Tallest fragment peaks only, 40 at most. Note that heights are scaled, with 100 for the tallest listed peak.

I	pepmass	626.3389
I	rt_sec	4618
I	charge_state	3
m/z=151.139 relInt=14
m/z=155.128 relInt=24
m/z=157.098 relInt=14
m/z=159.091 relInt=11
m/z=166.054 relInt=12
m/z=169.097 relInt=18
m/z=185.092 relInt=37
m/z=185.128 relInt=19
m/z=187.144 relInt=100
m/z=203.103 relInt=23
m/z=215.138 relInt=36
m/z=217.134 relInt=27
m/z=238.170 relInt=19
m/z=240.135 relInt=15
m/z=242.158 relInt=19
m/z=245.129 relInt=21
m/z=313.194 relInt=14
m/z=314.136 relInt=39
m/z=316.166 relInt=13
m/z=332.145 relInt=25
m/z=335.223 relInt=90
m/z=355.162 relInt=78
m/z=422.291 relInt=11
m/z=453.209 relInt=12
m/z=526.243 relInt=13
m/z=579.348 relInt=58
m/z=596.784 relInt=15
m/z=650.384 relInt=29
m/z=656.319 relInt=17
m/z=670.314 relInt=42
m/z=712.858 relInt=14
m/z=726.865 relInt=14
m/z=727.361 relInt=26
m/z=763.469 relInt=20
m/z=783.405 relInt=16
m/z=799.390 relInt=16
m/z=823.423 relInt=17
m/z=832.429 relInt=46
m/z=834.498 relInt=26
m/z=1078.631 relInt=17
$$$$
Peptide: TTELPAADPFALAPFPSK[+4.0251] (prob. 0.99)
Mods: a SILAC label on K18
Theoretical neutral mass: 1875.9920 Da
Precursor mass error: +1.5 ppm
Protein match: Uncharacterized protein FLJ45252 (Q6ZSR9)
Residues: 333-350
Precursor neutral mass: 1875.995 Da
Order not shown by the fragments: L4-D8, P9-F10, P14-F15
Annotation: 151.139: y1, 238.170: y2, 335.223: y3, 579.348: y5, 650.384: y6, 763.469: y7, 834.498: y8, 1078.631: y10, 203.103: b2, 332.145: b3, 799.390: b8, 185.092: b2-H2O, 314.136: b3-H2O, 240.135: PAA internal, 316.166: PFA internal, 355.162: PAAD internal

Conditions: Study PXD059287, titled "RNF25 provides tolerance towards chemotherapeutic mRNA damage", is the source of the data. Material from Homo sapiens was analysed. Sample details: strain: HAP1; material: cells; dose: 5 µM; time: 4 hours; extract: diGly (ubiquitin remnant) peptide enrichment. Cleavage enzyme: trypsin. Spectra from Q Exactive Plus, fragmentation method HCD.